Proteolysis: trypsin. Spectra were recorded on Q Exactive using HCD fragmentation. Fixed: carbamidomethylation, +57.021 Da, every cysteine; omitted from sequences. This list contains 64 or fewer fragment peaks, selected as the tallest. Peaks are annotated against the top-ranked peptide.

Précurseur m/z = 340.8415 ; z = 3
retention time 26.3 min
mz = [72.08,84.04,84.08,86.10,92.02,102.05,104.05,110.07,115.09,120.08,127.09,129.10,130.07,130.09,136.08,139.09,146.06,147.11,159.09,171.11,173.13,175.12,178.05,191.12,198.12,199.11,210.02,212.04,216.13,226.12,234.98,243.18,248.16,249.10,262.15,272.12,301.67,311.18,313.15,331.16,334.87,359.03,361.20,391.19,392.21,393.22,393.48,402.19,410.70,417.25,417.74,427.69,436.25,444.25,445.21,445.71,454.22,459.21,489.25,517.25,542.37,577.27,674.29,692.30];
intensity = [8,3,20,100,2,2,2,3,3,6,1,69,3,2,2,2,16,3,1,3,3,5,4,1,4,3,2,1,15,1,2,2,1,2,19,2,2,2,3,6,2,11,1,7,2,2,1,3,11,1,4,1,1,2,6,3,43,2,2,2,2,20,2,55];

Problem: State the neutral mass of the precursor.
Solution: 1019.503 Da, the result of (m/z minus 1.00728) times 3.

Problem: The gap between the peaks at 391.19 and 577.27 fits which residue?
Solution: Here the gap is 186.08, a match for tryptophan (W) with its residue mass of 186.08.

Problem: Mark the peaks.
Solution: 175.12 y1 +R, 262.15 y2 +S, 391.19 y3 +E, 577.27 y4 +W, 692.30 y5 +D, 410.70 y6²⁺ +K, 454.22 y7²⁺ +S, 674.29 y5-H2O, 402.19 y6-NH3²⁺, 445.21 y7-H2O²⁺, 445.71 y7-NH3²⁺, 173.13 a2, 198.12 internal-SK-H2O, 216.13 internal-SK, 313.15 internal-SKD-H2O, 331.16 internal-SKD, 84.04 imm. E-H2O, 84.08 imm. K-NH3, 86.10 imm. L/I, 102.05 imm. E, 159.09 imm. W

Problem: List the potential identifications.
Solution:
#1 LSKDWESR (prob. 0.99)

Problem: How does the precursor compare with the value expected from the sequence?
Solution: -0.9 ppm, based on a calculated m/z of 340.8418.

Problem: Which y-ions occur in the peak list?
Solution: y1, y2, y3, y4, y5, y6 and y7.